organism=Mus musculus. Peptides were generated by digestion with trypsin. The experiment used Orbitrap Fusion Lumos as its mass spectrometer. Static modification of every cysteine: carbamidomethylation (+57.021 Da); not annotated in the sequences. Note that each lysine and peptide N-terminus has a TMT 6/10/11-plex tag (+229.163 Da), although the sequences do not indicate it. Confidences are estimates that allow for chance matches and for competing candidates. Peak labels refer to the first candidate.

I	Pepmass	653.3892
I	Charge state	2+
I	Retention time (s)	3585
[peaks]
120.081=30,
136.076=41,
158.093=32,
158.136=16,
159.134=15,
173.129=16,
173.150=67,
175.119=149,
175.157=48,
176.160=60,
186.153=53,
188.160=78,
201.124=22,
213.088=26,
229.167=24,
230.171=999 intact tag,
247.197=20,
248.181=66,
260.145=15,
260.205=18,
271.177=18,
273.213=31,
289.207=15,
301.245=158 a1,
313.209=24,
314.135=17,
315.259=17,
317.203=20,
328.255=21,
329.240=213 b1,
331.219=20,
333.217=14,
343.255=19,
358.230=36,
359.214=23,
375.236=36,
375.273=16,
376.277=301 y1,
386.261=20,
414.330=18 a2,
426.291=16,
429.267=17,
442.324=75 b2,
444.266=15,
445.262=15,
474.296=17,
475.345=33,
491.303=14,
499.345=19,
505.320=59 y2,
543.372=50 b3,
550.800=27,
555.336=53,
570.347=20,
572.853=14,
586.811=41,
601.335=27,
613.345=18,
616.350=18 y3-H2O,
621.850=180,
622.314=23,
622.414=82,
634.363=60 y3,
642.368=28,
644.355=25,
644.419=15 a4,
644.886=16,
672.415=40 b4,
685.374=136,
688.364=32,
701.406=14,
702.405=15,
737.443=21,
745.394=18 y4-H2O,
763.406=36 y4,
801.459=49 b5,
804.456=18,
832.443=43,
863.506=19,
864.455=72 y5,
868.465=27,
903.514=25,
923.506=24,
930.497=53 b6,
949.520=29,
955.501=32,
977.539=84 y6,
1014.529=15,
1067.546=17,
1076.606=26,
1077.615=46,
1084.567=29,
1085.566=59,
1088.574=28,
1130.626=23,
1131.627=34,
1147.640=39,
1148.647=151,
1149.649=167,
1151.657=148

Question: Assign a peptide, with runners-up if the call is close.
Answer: VITEEEK
Match confidence: confident, 98%

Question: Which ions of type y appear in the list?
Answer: y1, y2, y3, y4, y5 and y6.

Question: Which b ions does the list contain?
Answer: b1, b2, b3, b4, b5 and b6.

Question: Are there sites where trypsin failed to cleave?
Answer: Count: 0.